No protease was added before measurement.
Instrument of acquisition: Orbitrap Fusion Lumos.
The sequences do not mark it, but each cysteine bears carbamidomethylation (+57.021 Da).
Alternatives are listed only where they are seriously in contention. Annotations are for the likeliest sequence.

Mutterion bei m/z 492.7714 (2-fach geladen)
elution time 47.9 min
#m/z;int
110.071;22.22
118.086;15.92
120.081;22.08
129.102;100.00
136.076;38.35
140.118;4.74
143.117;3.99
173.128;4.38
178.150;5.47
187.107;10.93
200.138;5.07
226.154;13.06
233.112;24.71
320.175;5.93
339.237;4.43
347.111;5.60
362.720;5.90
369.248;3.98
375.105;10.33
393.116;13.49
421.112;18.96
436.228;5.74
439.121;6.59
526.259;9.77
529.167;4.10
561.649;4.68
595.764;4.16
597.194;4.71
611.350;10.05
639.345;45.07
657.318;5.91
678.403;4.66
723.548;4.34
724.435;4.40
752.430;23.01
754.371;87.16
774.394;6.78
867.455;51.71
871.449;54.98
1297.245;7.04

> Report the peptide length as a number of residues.
It has 9 residues.

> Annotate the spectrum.
y1 +V at 118.09, y2 +D at 233.11, y7 at 774.39, y8 +P at 871.45, y8++ at 436.23, b3 +IPK at 339.24, b6 +AND at 639.35, b6++ at 320.18, b7 +L at 752.43, b8 +D at 867.46, a6 at 611.35, a7 at 724.44, int. PKAND at 526.26

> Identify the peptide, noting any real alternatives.
IPKANDLDV [high, 99%]

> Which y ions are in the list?
y1, y2, y7 and y8.

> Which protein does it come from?
Transcription factor EB (TFEB, P19484, Homo sapiens), residues 262 to 270.

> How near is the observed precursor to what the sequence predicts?
Taking 492.7717 as the calculated m/z, the error equals -0.5 ppm.